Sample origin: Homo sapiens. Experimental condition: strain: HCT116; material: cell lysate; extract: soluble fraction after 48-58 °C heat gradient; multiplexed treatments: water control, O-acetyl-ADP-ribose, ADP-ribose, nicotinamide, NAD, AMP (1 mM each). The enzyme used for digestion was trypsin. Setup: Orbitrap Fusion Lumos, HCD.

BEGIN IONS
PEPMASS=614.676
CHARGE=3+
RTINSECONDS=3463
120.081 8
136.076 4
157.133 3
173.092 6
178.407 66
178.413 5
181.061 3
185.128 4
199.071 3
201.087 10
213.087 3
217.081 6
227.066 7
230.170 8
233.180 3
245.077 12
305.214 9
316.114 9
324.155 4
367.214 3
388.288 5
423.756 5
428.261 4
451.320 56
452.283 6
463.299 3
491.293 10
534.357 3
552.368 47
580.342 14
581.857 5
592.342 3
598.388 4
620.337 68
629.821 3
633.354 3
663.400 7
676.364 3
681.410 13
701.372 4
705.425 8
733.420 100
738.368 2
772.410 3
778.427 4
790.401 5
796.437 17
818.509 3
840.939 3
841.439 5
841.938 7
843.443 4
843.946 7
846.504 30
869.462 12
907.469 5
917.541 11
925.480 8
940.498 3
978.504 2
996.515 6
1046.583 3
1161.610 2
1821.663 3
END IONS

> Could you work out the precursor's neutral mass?
1841.006 Da [(m/z − 1.00728) × 3].

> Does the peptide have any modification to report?
Yes. On the peptide: a TMTpro tag on the N-terminus and a TMTpro tag on K10.

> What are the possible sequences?
[TMTpro]-WEIIAEDETK[TMTpro]
Probability: 99%
Not ruled out: none in contention

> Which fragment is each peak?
{"int IA-CO": 157.133, "int AE-CO": 173.092, "int IA": 185.128, "int AE": 201.087, "int ED-CO": 217.081, "int ED-H2O": 227.066, "int ED": 245.077, "tag ion": 305.214, "int AED": 316.114, "y1": 451.320, "a1": 463.299, "b1": 491.293, "y2-H2O": 534.357, "y2": 552.368, "a2": 592.342, "b2": 620.337, "y3-H2O": 663.400, "y9 2+": 676.364, "y3": 681.410, "a3": 705.425, "b3": 733.420, "y4-H2O": 778.427, "y4": 796.437, "a4": 818.509, "b4": 846.504, "y5-H2O": 907.469, "b5": 917.541, "y5": 925.480, "y6-H2O": 978.504, "y6": 996.515, "b6": 1046.583, "b7": 1161.610}

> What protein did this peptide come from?
Transcription initiation factor TFIID subunit 7 (TAF7, Q15545), residues 181 to 190.

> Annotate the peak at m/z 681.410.
The m/z 681.410 peak is y3, meaning the last 3 residues (ETK), charge 1+.

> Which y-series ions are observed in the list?
y1, y2, y3, y4, y5, y6 and y9.

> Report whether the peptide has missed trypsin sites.
Zero missed sites.